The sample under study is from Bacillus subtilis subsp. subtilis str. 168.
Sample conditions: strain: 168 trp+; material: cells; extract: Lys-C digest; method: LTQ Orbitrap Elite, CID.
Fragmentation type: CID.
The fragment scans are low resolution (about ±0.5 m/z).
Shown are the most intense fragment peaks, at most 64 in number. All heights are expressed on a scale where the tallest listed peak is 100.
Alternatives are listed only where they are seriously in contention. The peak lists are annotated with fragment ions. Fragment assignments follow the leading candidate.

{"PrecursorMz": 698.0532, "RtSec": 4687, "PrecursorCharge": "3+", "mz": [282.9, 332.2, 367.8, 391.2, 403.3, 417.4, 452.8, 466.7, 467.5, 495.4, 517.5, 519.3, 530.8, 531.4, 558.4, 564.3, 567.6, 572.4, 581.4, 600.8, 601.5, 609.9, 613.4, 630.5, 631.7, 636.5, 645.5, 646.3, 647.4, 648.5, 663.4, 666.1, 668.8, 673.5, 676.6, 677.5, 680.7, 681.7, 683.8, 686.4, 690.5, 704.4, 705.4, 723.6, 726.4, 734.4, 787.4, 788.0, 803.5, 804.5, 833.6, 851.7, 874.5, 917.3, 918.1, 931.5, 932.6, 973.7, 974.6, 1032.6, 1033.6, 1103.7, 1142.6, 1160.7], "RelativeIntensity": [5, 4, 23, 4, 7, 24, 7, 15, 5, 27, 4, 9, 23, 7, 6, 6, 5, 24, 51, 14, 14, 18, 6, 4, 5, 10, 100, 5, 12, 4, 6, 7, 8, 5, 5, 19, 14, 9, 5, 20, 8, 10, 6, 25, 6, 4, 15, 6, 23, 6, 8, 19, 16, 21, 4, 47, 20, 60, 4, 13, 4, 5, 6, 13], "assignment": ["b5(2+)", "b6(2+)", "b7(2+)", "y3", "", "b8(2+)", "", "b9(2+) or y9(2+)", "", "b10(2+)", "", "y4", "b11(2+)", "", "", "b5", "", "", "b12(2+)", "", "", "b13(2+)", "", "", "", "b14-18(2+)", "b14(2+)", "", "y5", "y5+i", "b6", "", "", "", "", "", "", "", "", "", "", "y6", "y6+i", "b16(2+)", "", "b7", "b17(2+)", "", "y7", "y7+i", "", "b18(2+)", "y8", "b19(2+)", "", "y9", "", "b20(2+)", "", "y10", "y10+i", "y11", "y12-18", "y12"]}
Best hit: (+43.01)-GRGLHVAVVGATGAVGQQMLK - 85%
Modified residues: carbamylation on the N-terminus | Chemical formula: C89H154N30O26S | Error: +0.3 ppm | Matched intensity: 71% | Cleavages seen: 16 of 20 | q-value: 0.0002 | Protein's organism: Bacillus subtilis | Observed mass: 2091.138 Da | Residues whose order the peaks leave open: G1-H5